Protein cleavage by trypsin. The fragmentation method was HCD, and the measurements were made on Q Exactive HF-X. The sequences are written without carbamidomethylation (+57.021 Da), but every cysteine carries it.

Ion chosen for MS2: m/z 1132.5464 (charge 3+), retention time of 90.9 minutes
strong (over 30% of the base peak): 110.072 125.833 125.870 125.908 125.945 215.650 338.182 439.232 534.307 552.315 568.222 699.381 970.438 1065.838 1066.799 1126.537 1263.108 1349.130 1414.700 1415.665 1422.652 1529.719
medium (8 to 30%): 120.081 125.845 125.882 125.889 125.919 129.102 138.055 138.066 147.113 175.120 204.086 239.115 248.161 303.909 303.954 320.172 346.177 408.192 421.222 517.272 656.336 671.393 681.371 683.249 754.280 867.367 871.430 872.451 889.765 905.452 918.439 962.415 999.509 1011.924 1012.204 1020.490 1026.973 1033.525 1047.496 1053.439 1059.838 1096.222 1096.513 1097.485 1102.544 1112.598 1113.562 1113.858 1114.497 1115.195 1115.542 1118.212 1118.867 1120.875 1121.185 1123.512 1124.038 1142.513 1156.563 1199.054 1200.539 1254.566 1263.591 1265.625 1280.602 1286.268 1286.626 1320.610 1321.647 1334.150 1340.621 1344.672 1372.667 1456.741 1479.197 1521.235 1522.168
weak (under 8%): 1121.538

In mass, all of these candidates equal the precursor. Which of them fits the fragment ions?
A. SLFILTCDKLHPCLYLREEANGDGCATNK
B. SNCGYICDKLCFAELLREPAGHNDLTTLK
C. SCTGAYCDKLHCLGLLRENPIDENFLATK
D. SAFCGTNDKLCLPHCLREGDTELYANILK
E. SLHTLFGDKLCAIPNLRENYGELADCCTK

Answer: E, SLHTLFGDKLCAIPNLRENYGELADCCTK.

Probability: 99%
Fragment annotation:
110.072	immonium H
120.081	immonium F
129.102	y1-18
147.113	y1
239.115	internal-HT
248.161	y2
320.172	b3-18
338.182	b3
408.192	y3
421.222	b4-18
439.232	b4
534.307	b5-18
552.315	b5
568.222	y4
681.371	b6-18
683.249	y5
699.381	b6
754.280	y6
867.367	y7
871.430	b8
970.438	y16^2
999.509	b9
1026.973	y17^2
1053.439	y9
1065.838	y27^3
1112.598	b10
1126.537	precursor-18^3
1142.513	y19^2
1199.054	y20^2
1254.566	y21-17^2
1263.108	y21^2
1320.610	y22^2
1321.647	b23^2
1340.621	y23-17^2
1349.130	y23^2
1414.700	b25^2
1422.652	y24^2
1456.741	b13
1479.197	y25^2
1521.235	y26-17^2
1529.719	y26^2